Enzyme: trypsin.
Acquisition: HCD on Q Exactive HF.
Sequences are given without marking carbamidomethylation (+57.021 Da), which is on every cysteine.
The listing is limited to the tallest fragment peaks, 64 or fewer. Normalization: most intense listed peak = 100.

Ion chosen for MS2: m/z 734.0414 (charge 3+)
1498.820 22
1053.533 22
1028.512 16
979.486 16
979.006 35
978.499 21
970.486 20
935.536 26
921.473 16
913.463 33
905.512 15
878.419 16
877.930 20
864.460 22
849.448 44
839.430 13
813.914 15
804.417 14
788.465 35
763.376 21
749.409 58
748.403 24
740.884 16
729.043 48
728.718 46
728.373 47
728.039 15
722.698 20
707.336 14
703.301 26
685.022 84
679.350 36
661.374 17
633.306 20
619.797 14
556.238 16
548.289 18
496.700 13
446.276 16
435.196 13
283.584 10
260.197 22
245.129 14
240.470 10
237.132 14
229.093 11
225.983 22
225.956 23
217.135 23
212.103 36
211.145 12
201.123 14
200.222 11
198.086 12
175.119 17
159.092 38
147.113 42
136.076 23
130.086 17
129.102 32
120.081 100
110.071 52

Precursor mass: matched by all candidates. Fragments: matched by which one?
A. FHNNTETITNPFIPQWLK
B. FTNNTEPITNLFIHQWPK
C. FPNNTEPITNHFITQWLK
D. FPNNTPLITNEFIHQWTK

Answer: C

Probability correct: 99%
Assignments: 110.07 imm H, 120.08 imm F, 129.10 y1-H2O, 130.09 y1-NH3, 147.11 y1, 159.09 imm W, 211.15 int PI, 212.10 int PN, 217.14 a2, 229.09 int NN, 245.13 b2, 260.20 y2, 446.28 y3, 556.24 int PNNTE, 633.31 b11 2+, 685.02 y17 3+, 703.30 b6, 728.04 parent-H2O 3+, 728.37 parent-NH3 3+, 749.41 y12 2+, 763.38 b13 2+, 788.47 y6, 864.46 y14 2+, 877.93 b15 2+, 921.47 y15 2+, 935.54 y7, 978.50 y16 2+, 979.01 y16 2+ M+1